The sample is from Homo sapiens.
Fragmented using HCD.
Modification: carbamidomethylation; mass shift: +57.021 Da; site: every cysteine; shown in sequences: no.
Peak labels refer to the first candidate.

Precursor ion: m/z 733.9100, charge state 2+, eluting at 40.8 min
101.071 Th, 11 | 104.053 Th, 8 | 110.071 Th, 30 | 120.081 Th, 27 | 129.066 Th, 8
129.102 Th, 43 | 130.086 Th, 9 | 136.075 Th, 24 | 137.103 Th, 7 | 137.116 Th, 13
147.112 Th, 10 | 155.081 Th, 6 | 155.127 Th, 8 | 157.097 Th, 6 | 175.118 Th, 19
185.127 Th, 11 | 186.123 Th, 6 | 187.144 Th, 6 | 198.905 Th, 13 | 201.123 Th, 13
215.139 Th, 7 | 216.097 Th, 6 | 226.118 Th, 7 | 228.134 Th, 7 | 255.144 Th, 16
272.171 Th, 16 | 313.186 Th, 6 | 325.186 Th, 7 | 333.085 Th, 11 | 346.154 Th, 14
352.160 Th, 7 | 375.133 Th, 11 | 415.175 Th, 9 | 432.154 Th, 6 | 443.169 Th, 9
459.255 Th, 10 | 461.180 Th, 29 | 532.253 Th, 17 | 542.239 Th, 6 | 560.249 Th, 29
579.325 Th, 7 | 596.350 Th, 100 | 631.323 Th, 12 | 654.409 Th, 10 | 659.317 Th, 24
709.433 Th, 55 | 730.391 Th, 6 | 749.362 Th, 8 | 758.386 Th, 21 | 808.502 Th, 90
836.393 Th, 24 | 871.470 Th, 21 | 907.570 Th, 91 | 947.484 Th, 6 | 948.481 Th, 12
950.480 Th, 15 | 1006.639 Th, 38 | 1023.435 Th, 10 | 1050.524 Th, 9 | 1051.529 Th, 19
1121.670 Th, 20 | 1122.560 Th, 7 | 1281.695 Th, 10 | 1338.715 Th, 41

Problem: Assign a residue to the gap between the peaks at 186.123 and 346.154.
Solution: Taking the difference yields 160.031, in agreement with cysteine (C) with carbamidomethylation, residue mass 160.031.

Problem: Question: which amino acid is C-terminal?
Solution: R, arginine.

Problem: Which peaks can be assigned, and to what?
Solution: y1 +R (175.118), y2 +P (272.171), y6 (596.350), y7 +I (709.433), y8 +V (808.502), y9 +V (907.570), y10 +V (1006.639), y11 +D (1121.670), y12 +C (1281.695), y13 +G (1338.715), b2 +KG (186.123), b3 +C (346.154), b4 +D (461.180), b5 +V (560.249), b6 +V (659.317), b7 +V (758.386), b8 +I (871.470), y2-NH3 (255.144), y6-NH3 (579.325), b4-H2O (443.169), b5-H2O (542.239), a5 (532.253), a6 (631.323), a7 (730.391), AG-CO internal (101.071), AG internal (129.066), GV-CO internal (129.102), GV internal (157.097), PAG internal (226.118), AGV internal (228.134), PAGV internal (325.186), GCD internal (333.085), CDV internal (375.133), GCDV internal (432.154)

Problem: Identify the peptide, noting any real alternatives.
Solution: KGCDVVVIPAGVPR
Est. probability: 0.99
Not ruled out: none

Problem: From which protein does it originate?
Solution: Malate dehydrogenase, mitochondrial (MDH2, P40926), residues 91 to 104.